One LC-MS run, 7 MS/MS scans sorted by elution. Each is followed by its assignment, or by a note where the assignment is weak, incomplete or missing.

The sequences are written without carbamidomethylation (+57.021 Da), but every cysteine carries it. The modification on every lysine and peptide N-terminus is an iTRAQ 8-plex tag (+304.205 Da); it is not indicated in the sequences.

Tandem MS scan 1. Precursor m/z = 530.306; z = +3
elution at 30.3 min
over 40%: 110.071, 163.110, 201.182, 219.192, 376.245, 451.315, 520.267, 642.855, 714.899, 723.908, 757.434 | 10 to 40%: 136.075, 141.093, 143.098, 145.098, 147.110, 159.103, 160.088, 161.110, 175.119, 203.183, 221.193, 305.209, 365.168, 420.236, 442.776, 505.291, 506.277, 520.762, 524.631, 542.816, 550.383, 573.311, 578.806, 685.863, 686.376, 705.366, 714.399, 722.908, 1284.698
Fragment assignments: no assignments
Candidates: unknown
Measured neutral mass: 1587.896 Da

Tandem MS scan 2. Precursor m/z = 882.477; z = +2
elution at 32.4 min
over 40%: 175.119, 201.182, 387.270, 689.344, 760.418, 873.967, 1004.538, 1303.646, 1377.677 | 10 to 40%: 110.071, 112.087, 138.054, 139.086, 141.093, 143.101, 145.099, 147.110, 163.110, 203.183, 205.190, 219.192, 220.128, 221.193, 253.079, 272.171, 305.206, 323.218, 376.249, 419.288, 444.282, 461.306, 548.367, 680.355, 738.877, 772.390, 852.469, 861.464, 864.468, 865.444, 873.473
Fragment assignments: 175.119 (y1), 387.270 (y3), 1004.538 (y10), 1303.646 (y13), 461.306 (b1), 760.418 (b4), 1377.677 (b11), 689.344 (b11 2+), 738.877 (b12 2+), 680.355 (b11-H2O 2+), 873.473 (precursor-H2O 2+), 873.967 (precursor-NH3 2+), 112.087 (immonium R-NH3)
Candidates:
1) RPSDSASGISDVLR (confidence 0.70)
Measured neutral mass: 1762.939 Da

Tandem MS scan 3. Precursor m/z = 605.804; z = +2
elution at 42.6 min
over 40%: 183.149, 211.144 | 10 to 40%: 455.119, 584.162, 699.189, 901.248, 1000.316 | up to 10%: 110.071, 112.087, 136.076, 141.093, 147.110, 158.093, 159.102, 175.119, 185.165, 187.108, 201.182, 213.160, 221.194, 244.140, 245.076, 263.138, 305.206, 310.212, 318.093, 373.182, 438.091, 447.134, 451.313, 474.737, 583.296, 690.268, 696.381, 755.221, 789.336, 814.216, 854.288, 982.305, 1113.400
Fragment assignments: no assignments
Candidates: no reliable match
Measured neutral mass: 1209.593 Da

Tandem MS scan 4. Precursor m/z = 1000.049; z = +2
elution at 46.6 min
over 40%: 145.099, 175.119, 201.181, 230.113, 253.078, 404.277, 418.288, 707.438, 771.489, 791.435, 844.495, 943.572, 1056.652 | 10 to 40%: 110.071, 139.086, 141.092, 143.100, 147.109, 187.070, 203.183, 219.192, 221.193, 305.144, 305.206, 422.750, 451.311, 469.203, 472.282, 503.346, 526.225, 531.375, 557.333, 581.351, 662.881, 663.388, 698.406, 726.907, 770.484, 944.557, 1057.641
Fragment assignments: 305.144 (y3), 404.277 (b1), 503.346 (b2), 707.438 (b4), 844.495 (b5), 943.572 (b6), 1056.652 (b7), 557.333 (b8 2+), 662.881 (b10 2+), 698.406 (b11 2+), 726.907 (b12 2+), 791.435 (b13 2+), 187.070 (y2-NH3), 230.113 (TQ internal), 469.203 (PNAGE internal), 110.071 (immonium H), 663.388 (b10 2+ isotope)
Candidates:
1) VVGFHVLGPNAGEITQG (confidence 0.99)
Modifications: only the fixed ones
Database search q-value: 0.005
Protein match: thioredoxin-disulfide reductase (NADPH) (C7M84_005499, A0A3R7N326)
Protein's organism: Penaeus vannamei
Measured neutral mass: 1998.083 Da
Cleavage: one end was not made by the enzyme
Order not shown by the fragments: G3-F4, P9-N10, T15-G17

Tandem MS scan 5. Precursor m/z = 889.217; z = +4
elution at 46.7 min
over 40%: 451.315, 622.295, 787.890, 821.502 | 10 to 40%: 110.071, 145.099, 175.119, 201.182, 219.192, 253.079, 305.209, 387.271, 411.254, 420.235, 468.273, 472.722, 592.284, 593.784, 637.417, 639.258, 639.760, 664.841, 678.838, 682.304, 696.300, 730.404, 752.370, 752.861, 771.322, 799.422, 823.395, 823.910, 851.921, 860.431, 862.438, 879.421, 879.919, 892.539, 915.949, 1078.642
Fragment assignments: 451.315 (y1), 637.417 (y3), 821.502 (y5), 411.254 (y5 2+), 892.539 (y6), 1078.642 (y8), 420.235 (b1), 592.284 (b3), 472.722 (b6 2+), 593.784 (b8 2+), 622.295 (b9 2+), 678.838 (b10 2+), 752.370 (b11 2+), 787.890 (b12 2+), 851.921 (b14 2+), 915.949 (b15 2+), 110.071 (immonium H)
Candidates:
1) DGDQHSLEGLFAAGQLGSATGSASVAPSSVK picked at isotope +1 (confidence 0.99)
Modifications: only the fixed ones
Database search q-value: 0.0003
Protein match: Beta-1,3-glucan-binding protein (C7M84_006714, A0A3R7PKG4)
Protein's organism: Penaeus vannamei
Measured neutral mass: 3552.839 Da (M+1 peak)
Order not shown by the fragments: G2-D3, Q4-S6, L7-E8, A13-G14, L16-A23, S24-V25, P27-S28, S29-V30

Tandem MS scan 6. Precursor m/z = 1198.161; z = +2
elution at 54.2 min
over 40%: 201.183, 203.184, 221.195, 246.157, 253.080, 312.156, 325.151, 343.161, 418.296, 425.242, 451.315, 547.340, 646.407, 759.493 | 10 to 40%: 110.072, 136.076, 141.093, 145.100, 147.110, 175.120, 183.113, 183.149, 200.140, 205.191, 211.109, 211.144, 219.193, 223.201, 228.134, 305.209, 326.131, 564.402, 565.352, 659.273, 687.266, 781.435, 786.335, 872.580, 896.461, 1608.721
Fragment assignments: 451.315 (y1), 564.402 (y2), 418.296 (b1), 547.340 (b2), 646.407 (b3), 759.493 (b4), 872.580 (b5)
Candidates:
1) LEVLLGESEAENQDLK (confidence 0.90)
Modifications: only the fixed ones
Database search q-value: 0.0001
Protein match: Ankyrin repeat protein (C7M84_011260, A0A423T1M9)
Protein's organism: Penaeus vannamei
Measured neutral mass: 2394.307 Da
Cleavage: one end was not made by the enzyme
Order not shown by the fragments: G6-D14

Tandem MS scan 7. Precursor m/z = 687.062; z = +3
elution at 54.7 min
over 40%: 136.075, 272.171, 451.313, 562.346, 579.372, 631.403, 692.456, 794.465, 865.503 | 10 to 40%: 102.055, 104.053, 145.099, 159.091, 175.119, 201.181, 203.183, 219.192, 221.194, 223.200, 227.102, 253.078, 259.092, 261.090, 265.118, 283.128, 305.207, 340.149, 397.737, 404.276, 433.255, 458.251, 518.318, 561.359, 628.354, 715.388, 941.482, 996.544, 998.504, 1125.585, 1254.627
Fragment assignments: 451.313 (y1), 579.372 (y2), 692.456 (y3), 404.276 (b1), 518.318 (b2), 631.403 (b3), 794.465 (b4), 865.503 (b5), 996.544 (b6), 1125.585 (b7), 1254.627 (b8), 561.359 (y2-H2O), 562.346 (y2-NH3), 259.092 (EE internal), 261.090 (ME internal), 102.055 (immonium E), 104.053 (immonium M), 136.075 (immonium Y)
Candidates:
1) VNLYAMEELLQK (confidence 0.99)
Modifications: only the fixed ones
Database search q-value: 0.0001
Measured neutral mass: 2058.164 Da
Cleavage: one end was not made by the enzyme
Order not shown by the fragments: none

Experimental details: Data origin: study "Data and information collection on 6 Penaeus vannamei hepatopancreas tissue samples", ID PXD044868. Taxonomy: Penaeus vannamei. Experimental condition: material: hepatopancreas; treatment: white spot syndrome virus infection; time: 12 h post infection. Enzyme used for proteolysis: trypsin. Instrument used: Q Exactive HF.